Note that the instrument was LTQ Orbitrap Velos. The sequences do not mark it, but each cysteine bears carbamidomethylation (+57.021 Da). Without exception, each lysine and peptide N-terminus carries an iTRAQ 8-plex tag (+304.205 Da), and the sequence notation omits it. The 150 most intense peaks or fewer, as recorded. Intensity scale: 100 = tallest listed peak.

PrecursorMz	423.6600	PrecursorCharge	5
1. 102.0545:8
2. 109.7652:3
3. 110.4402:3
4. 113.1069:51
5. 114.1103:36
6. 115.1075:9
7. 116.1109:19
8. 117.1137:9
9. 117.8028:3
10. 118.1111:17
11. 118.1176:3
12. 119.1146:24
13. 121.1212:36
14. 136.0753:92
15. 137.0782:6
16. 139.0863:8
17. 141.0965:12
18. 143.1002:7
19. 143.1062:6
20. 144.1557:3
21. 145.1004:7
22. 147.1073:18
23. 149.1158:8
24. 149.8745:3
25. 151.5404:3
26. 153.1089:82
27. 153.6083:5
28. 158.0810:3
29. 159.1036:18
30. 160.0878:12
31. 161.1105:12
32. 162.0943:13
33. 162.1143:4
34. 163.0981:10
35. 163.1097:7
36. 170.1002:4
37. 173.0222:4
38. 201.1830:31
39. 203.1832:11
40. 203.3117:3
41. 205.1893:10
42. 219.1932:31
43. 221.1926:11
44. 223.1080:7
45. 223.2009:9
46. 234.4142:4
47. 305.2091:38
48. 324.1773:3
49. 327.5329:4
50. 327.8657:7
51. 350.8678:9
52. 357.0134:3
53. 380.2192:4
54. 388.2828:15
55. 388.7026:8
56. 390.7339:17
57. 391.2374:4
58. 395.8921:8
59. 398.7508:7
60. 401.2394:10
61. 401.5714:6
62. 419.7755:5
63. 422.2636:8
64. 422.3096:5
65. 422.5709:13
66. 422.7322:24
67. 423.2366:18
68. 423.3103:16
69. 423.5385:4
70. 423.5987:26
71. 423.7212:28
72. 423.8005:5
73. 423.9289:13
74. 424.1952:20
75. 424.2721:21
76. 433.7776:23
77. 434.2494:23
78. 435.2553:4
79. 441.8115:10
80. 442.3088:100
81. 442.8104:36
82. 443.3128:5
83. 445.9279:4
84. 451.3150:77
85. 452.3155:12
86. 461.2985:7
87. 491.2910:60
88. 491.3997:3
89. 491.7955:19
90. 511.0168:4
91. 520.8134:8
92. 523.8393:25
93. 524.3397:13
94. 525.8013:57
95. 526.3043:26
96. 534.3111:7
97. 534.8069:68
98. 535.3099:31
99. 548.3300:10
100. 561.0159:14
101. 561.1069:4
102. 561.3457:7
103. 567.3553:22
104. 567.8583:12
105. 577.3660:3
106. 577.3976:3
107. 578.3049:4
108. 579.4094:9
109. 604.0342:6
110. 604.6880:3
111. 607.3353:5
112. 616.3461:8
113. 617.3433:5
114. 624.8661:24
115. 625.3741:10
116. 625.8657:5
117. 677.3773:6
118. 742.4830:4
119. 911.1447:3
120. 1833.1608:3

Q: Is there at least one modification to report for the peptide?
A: No, none.

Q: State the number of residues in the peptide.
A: 7 amino acid residues.

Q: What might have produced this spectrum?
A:
#1 EKDSYKK [very strong]

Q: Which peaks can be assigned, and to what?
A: 451.3150 [y(1)] | 442.3088 [y(2)^2+] | 523.8393 [y(3)^2+] | 567.3553 [y(4)^2+] | 624.8661 [y(5)^2+] | 561.0159 [y(6)^3+] | 434.2494 [b(1)] | 433.7776 [b(2)^2+] | 491.2910 [b(3)^2+] | 534.8069 [b(4)^2+] | 525.8013 [b(4)-H2O^2+] | 607.3353 [b(5)-H2O^2+] | 548.3300 [int(KD)] | 102.0545 [imm. E] | 136.0753 [imm. Y] | 305.2091 [tag ion] | 113.1069 [reporter] | 114.1103 [reporter] | 115.1075 [reporter] | 116.1109 [reporter] | 117.1137 [reporter] | 118.1111 [reporter] | 118.1176 [reporter] | 119.1146 [reporter] | 121.1212 [reporter] | 137.0782 [imm. Y M+1] | 435.2553 [b(1) M+1] | 442.8104 [y(2)^2+ M+1] | 443.3128 [y(2)^2+ M+2] | 452.3155 [y(1) M+1] | 491.7955 [b(3)^2+ M+1] | 524.3397 [y(3)^2+ M+1] | 526.3043 [b(4)-H2O^2+ M+1] | 535.3099 [b(4)^2+ M+1] | 561.3457 [y(6)^3+ M+1] | 567.8583 [y(4)^2+ M+1] | 625.3741 [y(5)^2+ M+1] | 625.8657 [y(5)^2+ M+2]

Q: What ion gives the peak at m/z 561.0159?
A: The peak at m/z 561.0159 belongs to y(6)^3+, i.e. the last 6 residues (KDSYKK), charge 3+.

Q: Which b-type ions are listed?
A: b1, b2, b3 and b4.

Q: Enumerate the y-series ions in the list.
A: y1, y2, y3, y4, y5 and y6.

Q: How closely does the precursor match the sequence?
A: A theoretical m/z of 423.6636 puts the error at -8.6 ppm.